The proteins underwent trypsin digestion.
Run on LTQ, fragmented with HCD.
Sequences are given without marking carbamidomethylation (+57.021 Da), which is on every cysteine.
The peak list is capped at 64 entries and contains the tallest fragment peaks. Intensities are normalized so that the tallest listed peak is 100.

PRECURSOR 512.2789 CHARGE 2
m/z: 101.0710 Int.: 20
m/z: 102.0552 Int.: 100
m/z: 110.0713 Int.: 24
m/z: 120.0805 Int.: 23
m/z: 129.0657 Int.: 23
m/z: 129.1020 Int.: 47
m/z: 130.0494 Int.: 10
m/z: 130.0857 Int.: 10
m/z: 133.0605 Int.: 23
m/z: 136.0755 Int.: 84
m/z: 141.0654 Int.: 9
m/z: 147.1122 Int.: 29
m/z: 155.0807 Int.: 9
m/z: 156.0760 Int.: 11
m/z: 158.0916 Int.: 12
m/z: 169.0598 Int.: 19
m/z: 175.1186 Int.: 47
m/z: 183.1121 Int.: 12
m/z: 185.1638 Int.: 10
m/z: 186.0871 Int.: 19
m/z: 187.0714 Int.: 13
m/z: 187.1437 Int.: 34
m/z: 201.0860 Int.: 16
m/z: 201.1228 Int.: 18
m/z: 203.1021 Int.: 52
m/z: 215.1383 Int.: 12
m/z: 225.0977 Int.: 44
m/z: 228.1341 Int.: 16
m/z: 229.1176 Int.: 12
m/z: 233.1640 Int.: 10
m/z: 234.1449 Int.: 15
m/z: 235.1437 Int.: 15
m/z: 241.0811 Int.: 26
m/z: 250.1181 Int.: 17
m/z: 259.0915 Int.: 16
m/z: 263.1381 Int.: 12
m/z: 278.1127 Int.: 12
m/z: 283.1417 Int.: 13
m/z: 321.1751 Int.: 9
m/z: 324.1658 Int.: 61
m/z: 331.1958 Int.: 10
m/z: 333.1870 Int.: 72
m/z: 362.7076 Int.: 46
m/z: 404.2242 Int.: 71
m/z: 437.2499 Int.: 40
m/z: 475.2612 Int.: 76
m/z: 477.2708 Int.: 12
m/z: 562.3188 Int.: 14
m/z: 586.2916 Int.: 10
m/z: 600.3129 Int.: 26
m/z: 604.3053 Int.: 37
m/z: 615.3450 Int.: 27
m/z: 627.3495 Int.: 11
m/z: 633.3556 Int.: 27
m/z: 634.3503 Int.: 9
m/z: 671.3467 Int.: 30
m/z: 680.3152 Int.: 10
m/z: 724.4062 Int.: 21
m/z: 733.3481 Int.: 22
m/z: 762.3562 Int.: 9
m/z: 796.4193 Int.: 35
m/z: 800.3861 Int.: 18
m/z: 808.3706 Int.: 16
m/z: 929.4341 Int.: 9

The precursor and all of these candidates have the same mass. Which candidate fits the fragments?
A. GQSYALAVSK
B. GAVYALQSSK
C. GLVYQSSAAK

Candidate B.

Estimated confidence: 0.99
Assignments: y1 at 147.1122; y2 at 234.1449; y3 at 321.1751; y5 at 562.3188; y6 at 633.3556; y7 at 796.4193; b2 at 129.0657; b3 at 228.1341; y1-H2O at 129.1020; y1-NH3 at 130.0857; y6-H2O at 615.3450; a2 at 101.0710; immonium Y at 136.0755